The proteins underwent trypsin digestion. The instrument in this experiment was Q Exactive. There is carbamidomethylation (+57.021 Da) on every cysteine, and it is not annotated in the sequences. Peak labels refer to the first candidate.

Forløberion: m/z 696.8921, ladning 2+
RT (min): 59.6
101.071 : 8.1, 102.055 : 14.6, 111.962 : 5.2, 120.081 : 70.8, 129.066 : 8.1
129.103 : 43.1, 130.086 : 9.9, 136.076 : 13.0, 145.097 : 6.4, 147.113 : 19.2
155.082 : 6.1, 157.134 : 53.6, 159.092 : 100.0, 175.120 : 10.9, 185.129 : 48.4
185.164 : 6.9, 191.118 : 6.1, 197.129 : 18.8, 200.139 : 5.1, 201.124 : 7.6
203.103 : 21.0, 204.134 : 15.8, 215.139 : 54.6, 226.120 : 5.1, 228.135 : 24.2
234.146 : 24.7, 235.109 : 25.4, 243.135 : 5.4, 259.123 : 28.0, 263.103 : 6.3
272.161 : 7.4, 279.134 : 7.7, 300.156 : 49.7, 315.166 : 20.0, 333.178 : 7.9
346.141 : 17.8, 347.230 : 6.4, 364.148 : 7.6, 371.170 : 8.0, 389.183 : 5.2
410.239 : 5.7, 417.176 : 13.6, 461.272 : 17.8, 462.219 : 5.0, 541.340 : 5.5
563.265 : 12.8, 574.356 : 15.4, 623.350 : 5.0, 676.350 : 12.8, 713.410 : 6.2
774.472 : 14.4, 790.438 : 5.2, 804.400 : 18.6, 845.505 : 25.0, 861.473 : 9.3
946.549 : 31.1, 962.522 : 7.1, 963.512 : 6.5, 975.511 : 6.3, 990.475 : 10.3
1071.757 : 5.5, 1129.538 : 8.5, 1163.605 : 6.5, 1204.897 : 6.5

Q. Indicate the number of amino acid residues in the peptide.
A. Its length is 13 residues.

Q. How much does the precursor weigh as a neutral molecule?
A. Mass (neutral) 1391.770 Da, computed as (m/z − 1.00728) × 2.

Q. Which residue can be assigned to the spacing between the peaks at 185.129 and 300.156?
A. The match is aspartate (D): gap 115.027, residue mass 115.027.

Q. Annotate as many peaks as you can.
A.
147.113	y1 +K
234.146	y2 +S
347.230	y3 +I
461.272	y4 +N
574.356	y5 +L
774.472	y7 +SI
845.505	y8 +A
946.549	y9 +T
185.129	b2 +IA
300.156	b3 +D
129.103	y1-H2O
130.086	y1-NH3
157.134	a2
272.161	a3
315.166	internal NIS
346.141	internal DFT-H2O
364.148	internal DFT
120.081	immonium F

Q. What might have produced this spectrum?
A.
- IADFTASILNISK	0.99
Looks chimeric with: EIWTAILTEEGK/2 at m/z 695.37, with y2 204.134, b2 243.135, y3 333.178, y4 462.219, y5 563.265, y6 676.350